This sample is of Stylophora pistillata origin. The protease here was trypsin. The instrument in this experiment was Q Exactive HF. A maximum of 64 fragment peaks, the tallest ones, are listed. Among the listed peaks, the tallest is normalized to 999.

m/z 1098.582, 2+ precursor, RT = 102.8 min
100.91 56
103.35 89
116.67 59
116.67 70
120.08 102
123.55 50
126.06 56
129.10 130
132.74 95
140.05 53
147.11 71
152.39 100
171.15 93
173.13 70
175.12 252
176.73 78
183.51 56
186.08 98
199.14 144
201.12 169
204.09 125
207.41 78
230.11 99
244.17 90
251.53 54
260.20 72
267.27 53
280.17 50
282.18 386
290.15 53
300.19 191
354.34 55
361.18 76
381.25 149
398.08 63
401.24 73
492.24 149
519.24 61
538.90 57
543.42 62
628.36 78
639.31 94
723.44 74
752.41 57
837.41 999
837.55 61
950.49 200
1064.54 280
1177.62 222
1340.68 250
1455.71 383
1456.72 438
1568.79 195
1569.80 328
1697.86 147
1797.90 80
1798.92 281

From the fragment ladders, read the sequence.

The 2+ precursor at m/z 1098.582 corresponds to a neutral mass of 2195.149 Da.

y ladder from the C-terminus, baseline water + proton = 19.018:
y1 175.12: +156.10 = R
y2 290.15: +115.03 = D
y4 492.24: +202.09 = a gap, perhaps A + M, or T + T
y5 639.31: +147.07 = F
y7 837.41: +198.10 = a gap, perhaps P + T
y8 950.49: +113.08 = L/I
y9 1064.54: +114.05 = N
y10 1177.62: +113.08 = L/I
y11 1340.68: +163.06 = Y
y12 1455.71: +115.03 = D
y13 1568.79: +113.08 = L/I
y15 1797.90: +229.11 = a gap, perhaps Q + T
Remainder from the last y ion to MH+: 398.26 = an open gap

b ladder (N-terminus first), start = proton (1.007):
b2 199.14: +198.13 = perhaps V + V
b3 300.19: +101.05 = T
b? 628.36: +328.17 = an open gap

Given the precursor mass, the b ion at 300.19 and the y ion at 1797.90 break bonds that are 99.07 apart: V

These singly charged ions give only part of the sequence: [gap 198.13]TV[gap 229.11]LDYLNL[gap 198.10]F[gap 202.09]DR. Mass does not tell L from I, so L stands for either.

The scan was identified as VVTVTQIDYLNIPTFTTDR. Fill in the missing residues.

198.13 = VV (calculated 198.137)
229.11 = TQ (calculated 229.106)
198.10 = PT (calculated 198.100)
202.09 = TT (calculated 202.095)
Peptide mass: 2195.147 Da (calculated).

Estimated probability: 0.99
Peak assignments:
175.12,y1
290.15,y2
492.24,y4
639.31,y5
837.41,y7
950.49,y8
1064.54,y9
1177.62,y10
1340.68,y11
1455.71,y12
1568.79,y13
1797.90,y15
199.14,b2
300.19,b3
628.36,b6
282.18,b3-H2O
381.25,b4-H2O
723.44,b7-H2O
171.15,a2
173.13,internal-VT-CO
201.12,internal-VT
230.11,internal-TQ
401.24,internal-VTVT
120.08,imm. F
1456.72,y12 iso1
1569.80,y13 iso1